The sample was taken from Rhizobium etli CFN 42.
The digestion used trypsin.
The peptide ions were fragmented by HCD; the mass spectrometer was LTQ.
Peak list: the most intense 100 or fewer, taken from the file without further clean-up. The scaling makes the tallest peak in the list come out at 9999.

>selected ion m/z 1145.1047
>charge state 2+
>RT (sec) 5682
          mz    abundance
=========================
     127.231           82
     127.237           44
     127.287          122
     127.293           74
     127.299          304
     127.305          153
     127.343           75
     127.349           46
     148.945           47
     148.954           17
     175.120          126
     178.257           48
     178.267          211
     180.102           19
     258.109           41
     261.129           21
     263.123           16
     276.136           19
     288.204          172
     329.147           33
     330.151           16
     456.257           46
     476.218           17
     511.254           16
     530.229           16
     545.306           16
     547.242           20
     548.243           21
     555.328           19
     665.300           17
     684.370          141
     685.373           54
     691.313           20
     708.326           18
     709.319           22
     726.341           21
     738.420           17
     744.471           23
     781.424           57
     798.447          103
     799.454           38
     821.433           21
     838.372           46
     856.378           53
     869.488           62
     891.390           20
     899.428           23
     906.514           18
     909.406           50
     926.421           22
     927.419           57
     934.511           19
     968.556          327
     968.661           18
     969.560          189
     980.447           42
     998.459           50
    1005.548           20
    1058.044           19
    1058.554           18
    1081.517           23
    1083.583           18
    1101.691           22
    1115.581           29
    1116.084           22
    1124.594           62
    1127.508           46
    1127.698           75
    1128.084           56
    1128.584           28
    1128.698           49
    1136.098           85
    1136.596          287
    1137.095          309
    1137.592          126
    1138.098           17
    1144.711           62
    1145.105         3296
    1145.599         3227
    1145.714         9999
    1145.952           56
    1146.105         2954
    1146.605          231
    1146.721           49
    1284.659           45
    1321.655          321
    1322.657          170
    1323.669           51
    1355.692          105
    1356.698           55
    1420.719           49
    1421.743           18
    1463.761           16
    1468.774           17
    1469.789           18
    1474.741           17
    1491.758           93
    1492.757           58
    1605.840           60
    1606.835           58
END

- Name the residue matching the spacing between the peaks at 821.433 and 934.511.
  A gap of 113.078 fits leucine or isoleucine (L/I), residue mass 113.084.

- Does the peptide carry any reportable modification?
  None to report.

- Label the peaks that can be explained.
  175.12 y1, 288.20 y2, 545.31 y4, 798.45 y7, 869.49 y8, 968.56 y9, 1083.58 y10, 1284.66 y12, 1355.69 y13, 1468.77 y14, 1605.84 y15, 456.26 b4, 555.33 b5, 684.37 b6, 821.43 b7, 934.51 b8, 1005.55 b9, 1321.66 b12, 1420.72 b13, 1491.76 b14, 1058.04 b20++, 781.42 y7-NH3, 1474.74 b14-NH3, 906.51 a8, 1463.76 a14, 1136.10 precursor-H2O++, 1136.60 precursor-NH3++, 1145.11 precursor++, 258.11 int QE, 329.15 int NDV, 511.25 int PGVQE, 330.15 int NDV isotope, 685.37 b6 isotope, 799.45 y7 isotope, 969.56 y9 isotope, 1058.55 b20++ isotope, 1137.10 precursor-NH3++ isotope, 1137.59 precursor-NH3++ 2nd isotope, 1138.10 precursor-NH3++ 3rd isotope, 1145.60 precursor++ isotope, 1146.11 precursor++ 2nd isotope, 1146.61 precursor++ 3rd isotope, 1322.66 b12 isotope, 1323.67 b12 2nd isotope, 1356.70 y13 isotope, 1469.79 y14 isotope, 1492.76 b14 isotope, 1606.84 y15 isotope

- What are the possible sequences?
  * GRLEVEHIASNDVAPGVQEIR	99%

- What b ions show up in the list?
  b4, b5, b6, b7, b8, b9, b12, b13, b14 and b20.

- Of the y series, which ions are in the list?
  y1, y2, y4, y7, y8, y9, y10, y12, y13, y14 and y15.

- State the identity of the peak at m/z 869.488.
  You are looking at y8 at m/z 869.488, which corresponds to the last 8 residues (APGVQEIR), charge 1+.

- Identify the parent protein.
  Transport secretion system IV, VirB8 protein (virB8a, Q2K2E0), residues 176 to 196.